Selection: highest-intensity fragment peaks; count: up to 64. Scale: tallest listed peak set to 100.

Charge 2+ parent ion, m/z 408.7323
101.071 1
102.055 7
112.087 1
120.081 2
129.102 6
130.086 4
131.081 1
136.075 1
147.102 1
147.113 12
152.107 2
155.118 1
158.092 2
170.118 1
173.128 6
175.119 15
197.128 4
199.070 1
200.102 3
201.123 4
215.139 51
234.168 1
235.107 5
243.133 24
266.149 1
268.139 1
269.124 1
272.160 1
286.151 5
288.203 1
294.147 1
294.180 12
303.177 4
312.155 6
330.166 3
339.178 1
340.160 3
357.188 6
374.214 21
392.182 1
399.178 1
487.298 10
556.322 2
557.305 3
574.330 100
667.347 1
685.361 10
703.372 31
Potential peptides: {"LESIAQR": "65%", "LESLAQR": "35%"}
The I/L forms fit the peaks equally well.
Peaks accounted for (first sequence):
y1+	175.119
y2+	303.177
y3+	374.214
y4+	487.298
y5+	574.330
y6+	703.372
b2+	243.133
b3+	330.166
y1-NH3+	158.092
y2-NH3+	286.151
y3-NH3+	357.188
y5-H2O+	556.322
y5-NH3+	557.305
y6-H2O+	685.361
b3-H2O+	312.155
a2+	215.139
int(SI-CO)	173.128
int(AQ)	200.102
int(SI)	201.123
int(SIA)	272.160
immonium Q	101.071
immonium E	102.055
immonium R-NH3	112.087

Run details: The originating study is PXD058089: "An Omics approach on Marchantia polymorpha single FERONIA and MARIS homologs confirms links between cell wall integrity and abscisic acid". The biological source of the sample is Marchantia polymorpha. Sample conditions: run type: fraction series; material: thallus with rhizoids; pooled conditions: Tak-1, Tak-2, Mpfer-1, Mpmri-1; extract: strong cation exchange fractionation; fraction: SCX fraction 6. Protease: trypsin. For these measurements the instrument was Q Exactive Plus and fragmentation was done by HCD.